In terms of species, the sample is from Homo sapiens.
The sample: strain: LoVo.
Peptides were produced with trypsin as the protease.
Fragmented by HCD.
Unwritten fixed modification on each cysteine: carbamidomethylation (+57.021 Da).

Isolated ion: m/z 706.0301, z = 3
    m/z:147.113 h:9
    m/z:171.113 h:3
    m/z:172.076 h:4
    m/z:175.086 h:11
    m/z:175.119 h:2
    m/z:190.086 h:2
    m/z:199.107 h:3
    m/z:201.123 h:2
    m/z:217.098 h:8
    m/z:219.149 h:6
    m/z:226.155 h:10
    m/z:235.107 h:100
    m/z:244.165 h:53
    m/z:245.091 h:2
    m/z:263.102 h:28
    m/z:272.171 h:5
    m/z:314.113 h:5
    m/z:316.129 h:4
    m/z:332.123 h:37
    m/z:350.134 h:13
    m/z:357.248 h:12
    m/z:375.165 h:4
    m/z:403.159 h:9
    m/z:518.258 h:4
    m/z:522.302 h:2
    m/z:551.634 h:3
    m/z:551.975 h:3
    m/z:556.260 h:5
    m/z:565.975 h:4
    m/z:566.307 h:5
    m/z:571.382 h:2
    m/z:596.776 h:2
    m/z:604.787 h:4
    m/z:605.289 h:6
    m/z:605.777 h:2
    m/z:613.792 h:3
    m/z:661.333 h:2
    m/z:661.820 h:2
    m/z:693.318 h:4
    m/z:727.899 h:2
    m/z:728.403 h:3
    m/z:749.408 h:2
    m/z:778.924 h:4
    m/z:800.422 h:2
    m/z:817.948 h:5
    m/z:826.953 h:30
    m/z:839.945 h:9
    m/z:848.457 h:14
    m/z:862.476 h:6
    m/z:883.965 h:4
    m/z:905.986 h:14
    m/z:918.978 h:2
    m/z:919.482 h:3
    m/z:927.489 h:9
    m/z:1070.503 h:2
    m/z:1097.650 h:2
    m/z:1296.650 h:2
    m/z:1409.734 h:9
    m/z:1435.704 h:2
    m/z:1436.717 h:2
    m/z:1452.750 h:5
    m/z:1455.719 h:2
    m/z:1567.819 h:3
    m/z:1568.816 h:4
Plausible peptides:
1) DFSAPTLEDHFNK[Carbamyl]TILPK, 0.90
Modifications: carbamylation on K13; Theoretical neutral mass: 2115.0637 Da; Matched intensity: 64%; Backbone bonds with an ion: 8 of 17; Protein: Microfibrillar-associated protein 1 (MFAP1, P55081); Taxon: Homo sapiens; Residues whose order the peaks leave open: D1-F2, P5-T6, L7-K13, T14-I15
Fragment ions: y1 at 147.113; int(PT-28) at 171.113; int(PT) at 199.107; y2-18 at 226.155; a2 at 235.107; y2 at 244.165; b2-18 at 245.091; b2 at 263.102; b3-18 at 332.123; b3 at 350.134; y3 at 357.248; b4-18 at 403.159; int(PTLED) at 556.260; y5 at 571.382; int(PTLEDH) at 693.318; y12^2+ at 749.408; y14-17^2+ at 839.945; y14^2+ at 848.457; y15^2+ at 883.965; y16-17^2+ at 918.978; y16-17^2+ 13C at 919.482; y16^2+ at 927.489